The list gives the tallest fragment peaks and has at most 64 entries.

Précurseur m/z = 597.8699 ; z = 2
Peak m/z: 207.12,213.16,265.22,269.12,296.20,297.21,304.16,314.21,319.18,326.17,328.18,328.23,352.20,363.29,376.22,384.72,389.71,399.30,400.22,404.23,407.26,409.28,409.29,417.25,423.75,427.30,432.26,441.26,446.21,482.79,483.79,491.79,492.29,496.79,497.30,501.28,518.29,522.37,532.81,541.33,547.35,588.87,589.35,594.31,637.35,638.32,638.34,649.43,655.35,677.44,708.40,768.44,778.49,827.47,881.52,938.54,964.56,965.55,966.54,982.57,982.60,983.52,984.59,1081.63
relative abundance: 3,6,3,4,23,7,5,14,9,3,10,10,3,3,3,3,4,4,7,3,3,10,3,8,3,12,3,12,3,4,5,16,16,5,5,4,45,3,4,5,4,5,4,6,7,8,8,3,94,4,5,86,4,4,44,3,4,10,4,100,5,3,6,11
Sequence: LVTLLHTLER (confidence 99%)
Modified residues: none; Elemental formula: C54H95N15O15; Precursor mass error: +10.1 ppm; Explained intensity: 82%; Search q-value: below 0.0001; Observed mass: 1193.725 Da; Order not fixed by the main ion series: E9-R10
Peak annotations: 213.16: b2; 296.20: b3-H2O; 304.16: y2; 314.21: b3; 319.18: y5-H2O++; 328.18: y5++; 384.72: y6++; 399.30: a4; 400.22: y3-NH3; 409.28: b4-H2O; 417.25: y3; 427.30: b4; 432.26: y7-H2O++; 441.26: y7++; 482.79: y8-H2O++; 491.79: y8++; 492.29: y8++ isotope; 518.29: y4; 522.37: b5-H2O; 532.81: y9-NH3++; 541.33: y9++; 588.87: precursor-H2O++; 589.35: precursor-NH3++; 637.35: y5-H2O; 638.32: y5-NH3; 655.35: y5; 677.44: b6; 768.44: y6; 778.49: b7; 881.52: y7; 964.56: y8-H2O; 965.55: y8-NH3; 982.57: y8; 1081.63: y9

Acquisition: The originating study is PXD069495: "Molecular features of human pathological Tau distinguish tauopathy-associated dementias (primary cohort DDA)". Sample from Homo sapiens. Protease for the digest: trypsin. The mass spectrometer was timsTOF Pro.